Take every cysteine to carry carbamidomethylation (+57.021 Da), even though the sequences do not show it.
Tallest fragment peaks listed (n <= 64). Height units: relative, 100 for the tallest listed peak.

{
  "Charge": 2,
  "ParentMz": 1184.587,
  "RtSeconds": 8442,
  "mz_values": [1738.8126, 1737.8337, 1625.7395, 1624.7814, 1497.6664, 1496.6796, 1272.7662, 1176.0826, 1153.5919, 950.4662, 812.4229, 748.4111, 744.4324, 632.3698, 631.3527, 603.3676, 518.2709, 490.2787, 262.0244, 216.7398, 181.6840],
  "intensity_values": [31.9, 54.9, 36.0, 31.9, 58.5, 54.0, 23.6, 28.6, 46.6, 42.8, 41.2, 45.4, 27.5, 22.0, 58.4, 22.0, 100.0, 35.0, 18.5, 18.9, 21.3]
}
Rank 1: (-17.03)-QGVLHLLQSVNMDSDQFQLGR (prob. 0.90)
PTMs: cyclisation to pyroglutamate on the N-terminus; Taxon: Homo sapiens
Annotation:
490.2787 → a5
518.2709 → b5
631.3527 → b6
744.4324 → b7
748.4111 → y6
950.4662 → y8
1176.0826 → precursor-NH3++
1496.6796 → y13
1737.8337 → y15

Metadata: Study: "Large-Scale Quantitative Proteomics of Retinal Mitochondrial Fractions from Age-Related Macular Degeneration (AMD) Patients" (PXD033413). The origin of the sample is Homo sapiens. Sample conditions: material: retinal pigment epithelium, organelle-enriched fraction; clinical group: early AMD (Minnesota Grading System stage 2). The proteins underwent trypsin digestion. Instrument = Orbitrap Fusion Lumos.